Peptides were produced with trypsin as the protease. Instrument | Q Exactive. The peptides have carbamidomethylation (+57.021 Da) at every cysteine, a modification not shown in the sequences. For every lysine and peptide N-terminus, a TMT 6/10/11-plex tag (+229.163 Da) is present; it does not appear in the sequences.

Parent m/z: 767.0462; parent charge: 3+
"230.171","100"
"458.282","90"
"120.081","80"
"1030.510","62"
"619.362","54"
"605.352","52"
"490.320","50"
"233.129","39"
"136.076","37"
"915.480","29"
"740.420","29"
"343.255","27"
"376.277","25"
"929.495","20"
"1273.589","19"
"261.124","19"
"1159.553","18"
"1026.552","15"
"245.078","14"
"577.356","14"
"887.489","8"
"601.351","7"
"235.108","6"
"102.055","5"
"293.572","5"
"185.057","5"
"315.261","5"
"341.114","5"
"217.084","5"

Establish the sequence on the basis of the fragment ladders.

The precursor at m/z 767.0462 with charge 3+ has a neutral mass of 2298.117 Da.

y series | from C-terminus | start H2O + H+ (19.018):
y1 376.277: +357.259 = K(+229.16)
y2 490.320: +114.043 = N
y3 619.362: +129.042 = E
y5 929.495: +310.133 = a mass that would fit F + Y
y6 1026.552: +97.057 = P
From the final y ion to the full peptide (MH+): 1272.57 = a stretch that the mass alone does not identify

b ladder from the N-terminus, baseline proton = 1.007:
b1 343.255: +342.248 = L/I with the terminal +229.16
b2 458.282: +115.027 = D
b3 605.352: +147.070 = F
b5 915.480: +310.128 = a mass that would fit F + Y
b6 1030.510: +115.030 = D
b7 1159.553: +129.043 = E
b8 1273.589: +114.036 = N

Reading, N- to C-terminus: LDF(310.128 Da)DENP(310.133 Da)ENK (unresolved stretches are given as masses). Any L could be I.

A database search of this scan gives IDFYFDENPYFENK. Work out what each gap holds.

- YF: calculated 310.132, observed 310.128
- YF: calculated 310.132, observed 310.133
The peptide's calculated mass is 2298.125 Da.

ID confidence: 99%
Assignments:
intact tag: 230.17
b2: 458.28
imm. F: 120.08
b6: 1030.51
y3: 619.36
b3: 605.35
y2: 490.32
int(PY-CO): 233.13
imm. Y: 136.08
b5: 915.48
b1: 343.26
y1: 376.28
y5: 929.50
b8: 1273.59
int(PY): 261.12
b7: 1159.55
y6: 1026.55
int(DE): 245.08
a3: 577.36
a5: 887.49
y3-H2O: 601.35
imm. E: 102.06
a1: 315.26
int(DE-CO): 217.08